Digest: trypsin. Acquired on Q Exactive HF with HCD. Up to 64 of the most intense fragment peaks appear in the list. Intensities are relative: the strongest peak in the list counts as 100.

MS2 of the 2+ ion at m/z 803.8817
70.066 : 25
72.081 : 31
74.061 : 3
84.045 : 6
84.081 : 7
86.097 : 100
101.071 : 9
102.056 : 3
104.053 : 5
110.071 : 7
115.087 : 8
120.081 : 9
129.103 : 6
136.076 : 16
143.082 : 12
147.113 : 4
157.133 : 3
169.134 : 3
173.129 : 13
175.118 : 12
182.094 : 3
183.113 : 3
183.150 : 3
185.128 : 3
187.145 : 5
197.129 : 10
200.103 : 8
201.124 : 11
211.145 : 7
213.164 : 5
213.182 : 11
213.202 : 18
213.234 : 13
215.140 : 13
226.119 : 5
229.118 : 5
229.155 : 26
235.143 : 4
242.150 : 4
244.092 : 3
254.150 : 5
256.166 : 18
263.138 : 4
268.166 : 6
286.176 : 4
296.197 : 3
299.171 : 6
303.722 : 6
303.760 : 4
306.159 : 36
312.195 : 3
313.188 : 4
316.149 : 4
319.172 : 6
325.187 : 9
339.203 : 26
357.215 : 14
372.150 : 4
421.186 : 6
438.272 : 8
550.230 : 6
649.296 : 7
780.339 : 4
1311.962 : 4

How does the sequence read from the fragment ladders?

The precursor at m/z 803.8817 with charge 2+ has a neutral mass of 1605.749 Da.

The y ladder begins at 19.018 (water plus a proton) and is read from the C-terminus:
y1 175.118: +156.100 = R
y2 306.159: +131.041 = M
y3 421.186: +115.027 = D
y4 550.230: +129.044 = E
y5 649.296: +99.066 = V
y6 780.339: +131.043 = M
The last y ion falls 826.42 short of MH+, which corresponds to residues left unassigned

The b series is read from the N-terminus and starts from a proton (1.007):
b2 143.082: +142.075 = maybe A + A
b3 256.166: +113.084 = L/I
b4 357.215: +101.049 = T

Joining the ladders at b 357.215 and y 780.339: 470.21 = residues left unassigned

So far the sequence reads [142.075 Da]LT[470.21 Da]MVEDMR, with masses in place of the unread parts. I and L are not distinguished.

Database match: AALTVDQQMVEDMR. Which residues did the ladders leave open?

142.075 Da is AA, whose residues add up to 142.074.
470.21 Da is VDQQ, whose residues add up to 470.213.
Total: 1605.749 Da calculated, 1605.749 Da from the precursor.

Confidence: very strong
Ion assignments: 72.08: V immonium, 74.06: T immonium, 84.05: E-H2O immonium, 86.10: L/I immonium, 101.07: Q immonium, 102.06: E immonium, 104.05: M immonium, 115.09: a2, 143.08: b2, 157.13: AL-CO internal, 173.13: TV-CO internal, 175.12: y1, 183.11: TV-H2O internal, 185.13: AL internal, 187.15: LT-CO internal, 197.13: LT-H2O internal, 201.12: TV internal, 215.14: LT internal, 229.12: VE internal, 244.09: DQ internal, 256.17: b3, 268.17: ALT-H2O internal, 286.18: ALT internal, 306.16: y2, 316.15: TVD internal, 339.20: b4-H2O, 357.22: b4, 372.15: DQQ internal, 421.19: y3, 438.27: b5-H2O, 550.23: y4, 649.30: y5, 780.34: y6